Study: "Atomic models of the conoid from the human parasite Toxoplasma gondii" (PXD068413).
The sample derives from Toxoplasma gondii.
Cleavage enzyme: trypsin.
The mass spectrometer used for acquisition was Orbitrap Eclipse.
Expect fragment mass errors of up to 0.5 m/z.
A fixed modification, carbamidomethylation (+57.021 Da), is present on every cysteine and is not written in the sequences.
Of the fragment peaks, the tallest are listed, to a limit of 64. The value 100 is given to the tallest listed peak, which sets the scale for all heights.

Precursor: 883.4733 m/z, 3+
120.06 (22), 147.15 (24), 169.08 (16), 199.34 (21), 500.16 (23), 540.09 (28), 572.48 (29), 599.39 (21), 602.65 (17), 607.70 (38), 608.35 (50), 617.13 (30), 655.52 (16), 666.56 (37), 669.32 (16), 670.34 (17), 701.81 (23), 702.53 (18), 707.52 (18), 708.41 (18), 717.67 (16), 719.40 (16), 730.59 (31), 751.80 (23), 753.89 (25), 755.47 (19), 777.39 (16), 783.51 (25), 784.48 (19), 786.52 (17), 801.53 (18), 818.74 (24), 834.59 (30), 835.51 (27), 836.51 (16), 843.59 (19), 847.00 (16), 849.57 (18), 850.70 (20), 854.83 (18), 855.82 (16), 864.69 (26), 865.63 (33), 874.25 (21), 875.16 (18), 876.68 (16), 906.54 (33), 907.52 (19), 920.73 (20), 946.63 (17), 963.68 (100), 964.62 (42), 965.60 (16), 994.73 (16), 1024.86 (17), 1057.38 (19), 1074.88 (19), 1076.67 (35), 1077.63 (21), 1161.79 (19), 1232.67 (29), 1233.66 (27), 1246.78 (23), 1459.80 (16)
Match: GAGPSGLEGGPPPSAVAGLLGAQVGTGFVK
Match probability: 99%
Formula: C118H190N32O37; Precursor error: +0.4 ppm; Matched intensity: 47%; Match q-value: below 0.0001; Species: Toxoplasma gondii; Stretches of unproven order: G1-E8, P11-A15, G25-V29
Fragment annotation: 147.15 -> y1, 608.35 -> y6, 707.52 -> y7, 835.51 -> y8, 906.54 -> y9, 963.68 -> y10, 1076.67 -> y11, 1246.78 -> y13, 669.32 -> b8, 783.51 -> b10, 1232.67 -> b15, 617.13 -> b15++, 666.56 -> b16++, 701.81 -> b17++, 1459.80 -> b18, 730.59 -> b18++, 843.59 -> b20++, 607.70 -> b15-H2O++, 834.59 -> b20-H2O++, 120.06 -> imm. F, 964.62 -> y10 isotope, 1077.63 -> y11 isotope, 1233.66 -> b15 isotope